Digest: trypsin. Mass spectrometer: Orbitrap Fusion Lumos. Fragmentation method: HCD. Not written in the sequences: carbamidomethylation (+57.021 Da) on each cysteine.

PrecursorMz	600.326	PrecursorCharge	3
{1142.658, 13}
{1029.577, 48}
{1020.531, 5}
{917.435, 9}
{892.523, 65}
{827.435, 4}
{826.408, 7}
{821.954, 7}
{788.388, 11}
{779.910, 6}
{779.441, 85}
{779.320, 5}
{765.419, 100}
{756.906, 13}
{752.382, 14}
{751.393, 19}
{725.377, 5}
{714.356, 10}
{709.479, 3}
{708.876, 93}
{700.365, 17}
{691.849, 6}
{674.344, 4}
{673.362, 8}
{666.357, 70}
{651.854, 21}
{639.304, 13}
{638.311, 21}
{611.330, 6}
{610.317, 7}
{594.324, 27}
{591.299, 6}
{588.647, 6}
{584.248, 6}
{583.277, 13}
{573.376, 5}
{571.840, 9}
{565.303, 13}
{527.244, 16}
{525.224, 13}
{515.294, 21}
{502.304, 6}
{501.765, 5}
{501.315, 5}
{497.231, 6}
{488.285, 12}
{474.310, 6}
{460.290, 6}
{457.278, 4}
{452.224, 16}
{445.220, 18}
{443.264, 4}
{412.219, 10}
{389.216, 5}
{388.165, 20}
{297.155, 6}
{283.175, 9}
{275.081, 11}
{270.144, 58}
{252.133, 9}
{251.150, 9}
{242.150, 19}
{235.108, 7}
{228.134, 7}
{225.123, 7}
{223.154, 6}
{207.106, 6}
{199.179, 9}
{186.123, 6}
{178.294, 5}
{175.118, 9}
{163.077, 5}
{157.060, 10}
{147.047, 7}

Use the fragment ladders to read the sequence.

With m/z 600.326 and charge 3+, the precursor has a neutral mass of 1797.956 Da.

y ladder from the C-terminus, baseline water + proton = 19.018:
y1 175.118: +156.100 = R
y3 452.224: +277.106 = a gap, perhaps N + Y
y4 565.303: +113.079 = L/I
y5 666.357: +101.054 = T
y6 779.441: +113.084 = L/I
y7 892.523: +113.082 = L/I
y8 1029.577: +137.054 = H
y9 1142.658: +113.081 = L/I
MH+ - last y ion: 656.31 = an open gap

The b series is read from the N-terminus and starts from a proton (1.007):
b1 157.060: +156.053 = Q with the terminal +27.99
b2 270.144: +113.084 = L/I
b 1020.531: +750.387 = an open gap

b 270.144 plus y 1142.658 differs from the neutral mass plus two protons by 387.17 = an open gap

So far the sequence reads [+27.9949]-QL[387.17 Da]LHLLTL[277.106 Da]R, with masses in place of the unread parts. Read L as L or I.

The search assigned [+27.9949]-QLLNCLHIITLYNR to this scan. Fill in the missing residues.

387.17 Da is LNC[+57.0215], whose residues add up to 387.158.
277.106 Da is YN, whose residues add up to 277.106.
Peptide mass: 1797.956 Da (calculated).

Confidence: highly likely
Interpreted peaks: 157.060 [b1]; 175.118 [y1]; 223.154 [int LH-CO]; 228.134 [int LN]; 242.150 [a2]; 251.150 [int LH]; 252.133 [b2-H2O]; 270.144 [b2]; 275.081 [int NC]; 388.165 [int LNC]; 445.220 [b7-H2O 2+]; 452.224 [y3]; 501.765 [b8-H2O 2+]; 515.294 [y8 2+]; 525.224 [int NCLH]; 565.303 [y4]; 571.840 [y9 2+]; 594.324 [prec-H2O 3+]; 639.304 [b5-H2O]; 651.854 [y10 2+]; 666.357 [y5]; 700.365 [y11-NH3 2+]; 708.876 [y11 2+]; 752.382 [b6-H2O]; 756.906 [y12-NH3 2+]; 765.419 [y12 2+]; 779.441 [y6]; 821.954 [y13 2+]; 892.523 [y7]; 1020.531 [b8]; 1029.577 [y8]; 1142.658 [y9]